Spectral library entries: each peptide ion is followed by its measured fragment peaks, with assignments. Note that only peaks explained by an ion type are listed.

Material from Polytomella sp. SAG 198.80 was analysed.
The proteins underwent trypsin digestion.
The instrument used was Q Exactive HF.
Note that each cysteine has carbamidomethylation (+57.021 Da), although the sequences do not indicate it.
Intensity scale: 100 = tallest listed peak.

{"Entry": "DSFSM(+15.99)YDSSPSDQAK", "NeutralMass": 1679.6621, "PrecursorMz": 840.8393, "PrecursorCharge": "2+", "ms2": [[120.0811, 7, "imm. F"], [129.1026, 1, "y1-H2O"], [147.1129, 1, "y1"], [203.0667, 2, "b2"], [218.1506, 2, "y2"], [235.0755, 5, "internal SM(+15.99)"], [283.1111, 2, "internal M(+15.99)Y-CO"], [300.1208, 1, "internal PSD"], [311.1049, 1, "internal M(+15.99)Y"], [329.1827, 3, "y3-NH3"], [332.1255, 8, "b3-H2O"], [346.2086, 5, "y3"], [350.1373, 2, "b3"], [419.1595, 6, "b4-H2O"], [426.1329, 3, "internal M(+15.99)YD"], [428.1805, 3, "internal PSDQ"], [437.1689, 3, "b4"], [461.2368, 4, "y4"], [499.2136, 5, "internal PSDQA"], [627.3058, 5, "y6-H2O"], [645.3193, 72, "y6"], [732.3505, 37, "y7"], [801.3714, 8, "y8-H2O"], [819.3845, 52, "y8"], [934.4111, 67, "y9"], [1079.4620, 7, "y10-H2O"], [1097.4764, 100, "y10"], [1180.5071, 27, "y11-CH4SO"], [1331.5438, 31, "y12"]]}
Match probability: 0.99

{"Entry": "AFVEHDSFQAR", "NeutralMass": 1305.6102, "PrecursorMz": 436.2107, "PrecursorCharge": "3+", "ms2": [[110.0715, 8, "imm. H"], [120.0810, 17, "imm. F"], [158.0922, 1, "y1-NH3"], [175.1190, 5, "y1"], [191.1178, 11, "a2"], [246.1562, 2, "y2"], [249.0981, 4, "internal EH-H2O"], [253.0931, 3, "internal HD"], [267.1090, 3, "internal EH"], [357.1898, 2, "y3-NH3"], [364.1239, 4, "internal EHD-H2O"], [366.1781, 3, "internal VEH"], [374.2145, 4, "y3"], [382.1336, 2, "internal EHD"], [421.6973, 4, "y7-H2O^2"], [430.7040, 34, "y7^2"], [486.2188, 10, "y8-H2O^2"], [495.2219, 4, "y8^2"], [521.2811, 6, "y4"], [544.7568, 3, "y9^2"], [590.3030, 7, "y5-H2O"], [608.3150, 58, "y5"], [705.3315, 7, "y6-H2O"], [723.3404, 100, "y6"], [860.4000, 44, "y7"], [989.4336, 26, "y8"]]}
Match probability: 0.99

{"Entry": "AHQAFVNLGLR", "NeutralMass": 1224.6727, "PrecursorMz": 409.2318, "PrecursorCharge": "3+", "ms2": [[110.0715, 15, "imm. H"], [120.0811, 36, "imm. F"], [158.0923, 13, "y1-NH3"], [175.1192, 52, "y1"], [209.1039, 29, "b2"], [271.1766, 11, "y2-NH3"], [288.2029, 19, "y2"], [328.1997, 13, "y3-NH3"], [337.1615, 44, "b3"], [345.2251, 74, "y3"], [458.3094, 45, "y4"], [469.7404, 46, "b9^2"], [555.3208, 73, "y5-NH3"], [572.3536, 100, "y5"]]}
Match probability: 0.99

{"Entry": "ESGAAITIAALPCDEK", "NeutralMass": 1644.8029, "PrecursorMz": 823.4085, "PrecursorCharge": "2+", "ms2": [[129.1020, 2, "y1-H2O"], [216.0975, 1, "internal SGA"], [258.1447, 1, "y2-H2O"], [268.1658, 1, "internal AIT-H2O"], [286.1765, 1, "internal AIT"], [287.1353, 2, "internal SGAA"], [327.1289, 7, "b4-H2O"], [345.1405, 2, "b4"], [357.2122, 2, "internal AAIT"], [373.1166, 4, "internal PCD"], [388.1821, 1, "a5"], [391.1819, 2, "y3"], [398.1645, 9, "b5-H2O"], [416.1762, 6, "b5"], [501.2662, 2, "a6"], [502.1582, 7, "internal PCDE"], [511.2495, 4, "b6-H2O"], [529.2627, 2, "b6"], [551.2114, 2, "y4"], [612.2968, 9, "b7-H2O"], [630.2571, 7, "y5-H2O"], [648.2634, 100, "y5"], [761.3445, 18, "y6"], [832.3823, 20, "y7"], [903.4208, 41, "y8"], [1016.5050, 21, "y9"], [1117.5507, 48, "y10"], [1230.6263, 16, "y11"]]}
Match probability: 0.99

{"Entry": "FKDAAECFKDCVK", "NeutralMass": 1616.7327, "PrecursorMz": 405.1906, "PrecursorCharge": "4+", "ms2": [[120.0811, 88, "imm. F"], [129.1025, 100, "y1-H2O"], [130.0865, 41, "y1-NH3"], [147.1130, 52, "y1"], [391.1960, 27, "b3"], [478.7198, 22, "y7^2"], [503.2255, 23, "y4-H2O"], [515.2660, 75, "b5-H2O"], [521.2382, 99, "y4"], [631.3242, 56, "y5-H2O"], [649.3329, 67, "y5"], [796.4057, 77, "y6"]]}
Match probability: 0.99